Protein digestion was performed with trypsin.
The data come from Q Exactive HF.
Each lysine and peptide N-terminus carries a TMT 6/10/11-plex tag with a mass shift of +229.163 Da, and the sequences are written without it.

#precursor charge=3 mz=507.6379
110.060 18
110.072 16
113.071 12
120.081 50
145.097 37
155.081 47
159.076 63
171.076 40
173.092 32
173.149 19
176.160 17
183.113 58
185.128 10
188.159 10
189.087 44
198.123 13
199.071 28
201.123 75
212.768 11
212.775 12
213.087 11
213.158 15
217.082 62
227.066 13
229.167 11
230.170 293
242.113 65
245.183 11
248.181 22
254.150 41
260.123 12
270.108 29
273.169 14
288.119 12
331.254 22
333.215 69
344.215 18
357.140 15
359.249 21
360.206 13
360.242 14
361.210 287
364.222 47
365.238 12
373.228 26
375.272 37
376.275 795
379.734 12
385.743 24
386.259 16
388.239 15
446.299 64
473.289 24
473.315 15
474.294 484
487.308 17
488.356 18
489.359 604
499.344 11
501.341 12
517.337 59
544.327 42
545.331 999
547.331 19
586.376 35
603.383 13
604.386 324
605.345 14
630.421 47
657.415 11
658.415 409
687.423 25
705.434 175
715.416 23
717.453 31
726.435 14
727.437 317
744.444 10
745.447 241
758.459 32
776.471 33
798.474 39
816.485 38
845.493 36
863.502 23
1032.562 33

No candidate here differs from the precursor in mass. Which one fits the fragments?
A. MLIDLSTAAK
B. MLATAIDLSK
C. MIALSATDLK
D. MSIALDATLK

Candidate C. Match counts for b and y ions: 3 for A, 4 for B, 14 for C and 7 for D.

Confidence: 99%
Ion assignments: y1 = 376.275, y2 = 489.359, y2^2 = 245.183, y3 = 604.386, y4 = 705.434, y5 = 776.471, y6 = 863.502, b1 = 361.210, b2 = 474.294, b3 = 545.331, b4 = 658.415, b5 = 745.447, b6 = 816.485, b8 = 1032.562, y1-17 = 359.249, y3-18 = 586.376, y4-18 = 687.423, y4-18^2 = 344.215, y5-18 = 758.459, y5-18^2 = 379.734, y6-18 = 845.493, b5-18 = 727.437, b6-18 = 798.474, a1 = 333.215, a2 = 446.299, a3 = 517.337, a4 = 630.421, a5 = 717.453, int AT-28 = 145.097, int AT-18 = 155.081, int SA = 159.076, int AT = 173.092, int LS-18 = 183.113, int IA = 185.128, int TD-28 = 189.087, int TD-18 = 199.071, int LS = 201.123, int TD = 217.082, int SAT-18 = 242.113, int SAT = 260.123, int ATD-18 = 270.108, int ATD = 288.119, cleaved tag = 230.170